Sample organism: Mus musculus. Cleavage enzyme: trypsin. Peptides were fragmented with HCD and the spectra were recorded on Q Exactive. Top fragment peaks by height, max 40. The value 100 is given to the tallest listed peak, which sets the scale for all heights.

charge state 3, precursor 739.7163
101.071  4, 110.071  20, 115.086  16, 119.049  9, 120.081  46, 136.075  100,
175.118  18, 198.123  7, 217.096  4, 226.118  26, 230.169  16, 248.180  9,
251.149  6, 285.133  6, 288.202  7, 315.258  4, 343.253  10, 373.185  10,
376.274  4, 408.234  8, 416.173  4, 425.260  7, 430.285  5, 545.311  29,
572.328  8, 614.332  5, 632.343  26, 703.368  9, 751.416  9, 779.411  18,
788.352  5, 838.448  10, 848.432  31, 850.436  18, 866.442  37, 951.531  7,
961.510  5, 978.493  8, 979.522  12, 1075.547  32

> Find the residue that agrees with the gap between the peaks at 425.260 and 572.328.
The difference is 147.068, which corresponds to phenylalanine (F), residue mass 147.068.

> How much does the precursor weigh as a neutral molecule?
2216.127 Da, where the mass equals 3 times (m/z − 1.00728).

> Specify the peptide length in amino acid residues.
The peptide is 16 residues long.

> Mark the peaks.
m/z 175.118: y1 +R
m/z 288.202: y2 +L
m/z 425.260: y3 +H
m/z 572.328: y4 +F
m/z 703.368: y5 +M
m/z 850.436: y6 +F
m/z 978.493: y7 +Q
m/z 1075.547: y8 +P
m/z 343.253: b1 +(tmt)-L
m/z 430.285: b2 +S
m/z 545.311: b3 +D
m/z 632.343: b4 +S
m/z 779.411: b5 +F
m/z 866.442: b6 +S
m/z 979.522: b7 +L
m/z 408.234: y3-17
m/z 614.332: b4-18
m/z 848.432: b6-18
m/z 961.510: b7-18
m/z 315.258: a1
m/z 751.416: a5
m/z 838.448: a6
m/z 951.531: a7
m/z 198.123: internal-PQ-28
m/z 226.118: internal-PQ
m/z 251.149: internal-HL
m/z 285.133: internal-FH
m/z 373.185: internal-PQF
m/z 416.173: internal-MFH
m/z 788.352: internal-PQFMFH
m/z 101.071: immonium Q
m/z 110.071: immonium H
m/z 120.081: immonium F
m/z 136.075: immonium Y
m/z 230.169: whole tag

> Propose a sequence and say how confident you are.
1. (tmt)-LSDSFSLYPQFMFHLR, 0.99